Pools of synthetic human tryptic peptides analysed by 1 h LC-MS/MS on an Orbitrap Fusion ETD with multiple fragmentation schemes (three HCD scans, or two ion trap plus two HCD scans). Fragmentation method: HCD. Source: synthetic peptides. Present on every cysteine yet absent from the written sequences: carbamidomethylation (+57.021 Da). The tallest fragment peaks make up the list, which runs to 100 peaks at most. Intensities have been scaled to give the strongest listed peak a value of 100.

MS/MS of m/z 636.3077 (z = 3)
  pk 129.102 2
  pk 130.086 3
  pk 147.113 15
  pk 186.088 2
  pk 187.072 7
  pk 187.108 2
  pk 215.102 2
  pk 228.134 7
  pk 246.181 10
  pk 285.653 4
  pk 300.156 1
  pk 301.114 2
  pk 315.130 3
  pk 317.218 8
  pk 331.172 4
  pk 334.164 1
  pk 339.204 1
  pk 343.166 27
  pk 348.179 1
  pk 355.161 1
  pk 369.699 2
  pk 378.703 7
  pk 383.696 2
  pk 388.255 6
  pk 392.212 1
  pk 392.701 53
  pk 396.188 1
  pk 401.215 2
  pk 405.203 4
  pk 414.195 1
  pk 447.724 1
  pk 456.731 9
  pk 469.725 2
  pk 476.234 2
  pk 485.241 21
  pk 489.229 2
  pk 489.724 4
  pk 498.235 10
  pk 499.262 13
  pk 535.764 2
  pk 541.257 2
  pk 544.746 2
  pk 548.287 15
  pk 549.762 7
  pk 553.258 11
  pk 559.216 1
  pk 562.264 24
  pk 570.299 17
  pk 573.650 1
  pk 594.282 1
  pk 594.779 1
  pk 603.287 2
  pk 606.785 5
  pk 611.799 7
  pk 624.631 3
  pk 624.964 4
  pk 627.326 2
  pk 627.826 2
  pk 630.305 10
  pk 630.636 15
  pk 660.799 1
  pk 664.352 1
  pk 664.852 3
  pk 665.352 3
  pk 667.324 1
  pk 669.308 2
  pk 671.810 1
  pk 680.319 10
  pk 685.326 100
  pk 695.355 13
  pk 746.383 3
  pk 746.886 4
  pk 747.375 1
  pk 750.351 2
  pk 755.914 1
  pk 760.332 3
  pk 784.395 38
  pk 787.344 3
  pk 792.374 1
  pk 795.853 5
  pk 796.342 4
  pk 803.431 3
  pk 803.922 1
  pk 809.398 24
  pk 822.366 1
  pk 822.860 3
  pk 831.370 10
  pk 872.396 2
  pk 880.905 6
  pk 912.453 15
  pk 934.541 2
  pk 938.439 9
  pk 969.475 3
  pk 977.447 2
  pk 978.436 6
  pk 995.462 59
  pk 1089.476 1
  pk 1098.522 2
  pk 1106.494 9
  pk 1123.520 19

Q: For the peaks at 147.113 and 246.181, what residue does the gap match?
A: Observed 99.068, residue mass 99.068, matched to valine (V).

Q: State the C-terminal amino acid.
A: Lysine [K].

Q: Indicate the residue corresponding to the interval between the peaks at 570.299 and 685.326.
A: For a gap of 115.027, the match is aspartate (D), with residue mass 115.027.

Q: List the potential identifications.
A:
#1 RSSPAADVQGENFCAAVK | 99%

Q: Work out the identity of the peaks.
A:
y1-H2O 129.102
y1-NH3 130.086
y1 147.113
QG internal 186.088
AD internal 187.072
DV-CO internal 187.108
DV internal 215.102
VQ internal 228.134
y2 246.181
b6++ 285.653
GEN internal 301.114
QGE internal 315.130
y3 317.218
b3 331.172
b7-H2O++ 334.164
b7++ 343.166
y6++ 348.179
PAAD internal 355.161
b8-H2O++ 383.696
y4 388.255
b8++ 392.701
y7++ 405.203
ADVQ internal 414.195
b9-H2O++ 447.724
b9++ 456.731
y8++ 469.725
b10-H2O++ 476.234
b10++ 485.241
y9-H2O++ 489.229
y9-NH3++ 489.724
y9++ 498.235
b5 499.262
y5 548.287
b11++ 549.762
y10-H2O++ 553.258
y10++ 562.264
b6 570.299
y11-NH3++ 603.287
b12++ 606.785
y11++ 611.799
p-H2O+++ 630.305
p-NH3+++ 630.636
y12-NH3++ 660.799
y12++ 669.308
b13-NH3++ 671.810
b13++ 680.319
b7 685.326
y6 695.355
b14++ 760.332
b8 784.395
b15-NH3++ 787.344
y7-NH3 792.374
b15++ 795.853
y7 809.398
b16-H2O++ 822.366
b16-NH3++ 822.860
b16++ 831.370
b17-NH3++ 872.396
b17++ 880.905
b9 912.453
y8 938.439
b10 969.475
y9-H2O 977.447
y9-NH3 978.436
y9 995.462
b11 1098.522
y10-NH3 1106.494
y10 1123.520

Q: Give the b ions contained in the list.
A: b3, b5, b6, b7, b8, b9, b10, b11, b12, b13, b14, b15, b16 and b17.

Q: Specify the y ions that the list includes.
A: y1, y2, y3, y4, y5, y6, y7, y8, y9, y10, y11 and y12.